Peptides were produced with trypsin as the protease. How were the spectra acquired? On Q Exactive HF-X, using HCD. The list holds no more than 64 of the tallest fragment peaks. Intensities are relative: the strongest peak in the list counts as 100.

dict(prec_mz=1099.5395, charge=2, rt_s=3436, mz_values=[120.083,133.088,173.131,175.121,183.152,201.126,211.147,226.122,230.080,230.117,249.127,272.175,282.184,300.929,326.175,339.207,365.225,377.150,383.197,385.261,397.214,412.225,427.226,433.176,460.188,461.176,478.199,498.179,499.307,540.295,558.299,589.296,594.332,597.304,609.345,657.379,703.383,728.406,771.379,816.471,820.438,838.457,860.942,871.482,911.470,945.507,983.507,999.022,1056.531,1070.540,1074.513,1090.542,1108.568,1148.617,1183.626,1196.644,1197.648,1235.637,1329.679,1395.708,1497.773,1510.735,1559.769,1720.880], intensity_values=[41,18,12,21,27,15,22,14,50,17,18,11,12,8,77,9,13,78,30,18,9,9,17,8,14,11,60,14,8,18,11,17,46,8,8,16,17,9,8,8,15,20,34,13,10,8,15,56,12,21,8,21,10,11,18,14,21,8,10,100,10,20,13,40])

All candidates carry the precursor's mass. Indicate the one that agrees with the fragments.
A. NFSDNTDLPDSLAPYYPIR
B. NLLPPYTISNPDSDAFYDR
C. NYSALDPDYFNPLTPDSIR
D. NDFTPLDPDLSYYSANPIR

The answer is D.

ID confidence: 0.99
Annotated peaks:
  120.083 imm(F)
  173.131 int(LS-CO)
  175.121 y1
  183.152 int(PL-CO)
  201.126 int(LS)
  211.147 int(PL)
  230.080 b2
  249.127 int(FT)
  326.175 int(PLD)
  377.150 b3
  385.261 y3
  427.226 int(TPLD)
  460.188 b4-H2O
  461.176 b4-NH3
  478.199 b4
  499.307 y4
  657.379 y6
  820.438 y7
  860.942 y15++
  911.470 y16++
  983.507 y8
  1070.540 y9
  1090.542 prec-H2O++
  1183.626 y10
  1395.708 y12
  1510.735 y13
  1720.880 y15